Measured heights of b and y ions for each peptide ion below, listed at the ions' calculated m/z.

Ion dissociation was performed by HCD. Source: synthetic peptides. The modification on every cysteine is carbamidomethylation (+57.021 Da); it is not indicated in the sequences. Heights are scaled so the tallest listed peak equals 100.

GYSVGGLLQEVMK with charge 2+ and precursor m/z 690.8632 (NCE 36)
147.1128	19	y1
221.0921	69	b2
278.1533	25	y2
308.1241	54	b3
377.2217	22	y3
506.2643	26	y4
634.3195	29	b7
634.3229	29	y5
747.4036	33	b8
747.4069	33	y6
860.4910	9	y7
917.5125	24	y8
974.5339	100	y9
1073.6023	14	y10
1160.6344	14	y11

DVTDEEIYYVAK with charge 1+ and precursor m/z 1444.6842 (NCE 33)
147.1128	7	y1
215.1026	14	b2
218.1499	29	y2
316.1503	12	b3
317.2183	22	y3
431.1772	18	b4
480.2816	42	y4
560.2198	40	b5
643.3450	41	y5
689.2625	100	b6
756.4291	9	y6
802.3465	46	b7
885.4716	2	y7
965.4099	17	b8
1128.4731	5	b9

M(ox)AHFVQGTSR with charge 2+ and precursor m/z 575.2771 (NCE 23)
175.1190	8	y1
219.0798	6	b2
262.1510	3	y2
356.1387	17	b3
420.2201	8	y4
466.2408	100	y8^2
488.2213	15	b9^2
503.2071	10	b4
548.2787	18	y5
602.2755	10	b5
647.3471	17	y6
730.3341	5	b6
794.4155	26	y7
931.4744	9	y8
1002.5115	3	y9

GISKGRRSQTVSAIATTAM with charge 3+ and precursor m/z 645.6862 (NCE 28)
150.0583	50	y1
171.1128	1	b2
221.0954	42	y2
322.1431	9	y3
423.1908	3	y4
629.3547	2	b12^2
664.8733	38	b13^2
721.4153	96	b14^2
756.9339	100	b15^2
807.4577	49	b16^2
857.9816	65	b17^2
893.5001	77	b18^2

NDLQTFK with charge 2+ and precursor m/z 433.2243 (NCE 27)
147.1128	38	y1
230.0771	66	b2
262.1474	1	y4^2
294.1812	33	y2
318.6894	5	y5^2
343.1612	20	b3
376.2029	1	y6^2
395.2289	61	y3
471.2198	1	b4
523.2875	85	y4
572.2675	1	b5
636.3715	100	y5
751.3985	51	y6

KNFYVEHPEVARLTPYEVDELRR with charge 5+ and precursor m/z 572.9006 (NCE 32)
175.1190	73	y1
222.6557	14	y3^2
287.1770	27	y4^2
331.2201	3	y2
344.6905	2	y5^2
391.1976	3	b6^2
394.2247	13	y6^2
458.7460	7	y7^2
459.7271	3	b7^2
516.2827	5	y12^3
540.2776	7	y8^2
562.2984	4	b14^3
572.9846	17	y14^3
573.3467	100	y4
588.8040	11	y9^2
615.9988	16	y15^3
648.3497	65	y16^3
652.3453	2	b5
688.3737	11	y5
694.0360	12	y17^3
695.8699	4	y11^2
737.0502	8	y18^3
770.0730	7	y19^3
781.3879	6	b6
824.4274	6	y20^3
972.0209	10	y16^2

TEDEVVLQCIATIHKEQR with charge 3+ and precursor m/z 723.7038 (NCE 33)
175.1190	52	y1
231.0975	100	b2
303.1775	36	y2
346.1245	35	b3
432.2201	27	y3
475.1671	29	b4
560.3151	32	y4
574.2355	18	b5
628.3324	31	y10^2
692.3617	39	y11^2
697.3740	68	y5
748.9037	60	y12^2
798.4379	72	y13^2
810.4581	20	y6
847.9722	17	y14^2
911.5057	38	y7
912.4935	35	y15^2
970.0069	28	y16^2
982.5428	63	y8
1095.6270	29	y9
1255.6576	44	y10
1383.7162	32	y11
1496.8002	15	y12

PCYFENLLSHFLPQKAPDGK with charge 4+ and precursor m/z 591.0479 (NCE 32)
147.1128	27	y1
204.1343	58	y2
258.0907	51	b2
319.1612	23	y3
416.2140	100	y4
420.7323	25	y8^2
477.2744	17	y9^2
487.2511	49	y5
568.2224	18	b4
662.8541	63	y12^2
704.8214	30	b11^2
719.3961	40	y13^2
811.3079	55	b6
840.4574	52	y8

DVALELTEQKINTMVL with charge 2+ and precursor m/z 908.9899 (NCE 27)
132.1019	28	y1
215.1026	25	b2
231.1703	30	y2
286.1397	66	b3
399.2238	22	b4
528.2664	36	b5
641.3505	41	b6
677.8643	22	b12^2
728.3881	100	b13^2
843.4426	71	b15^2
871.4407	21	b8
1075.5817	16	y9
1240.6783	29	b11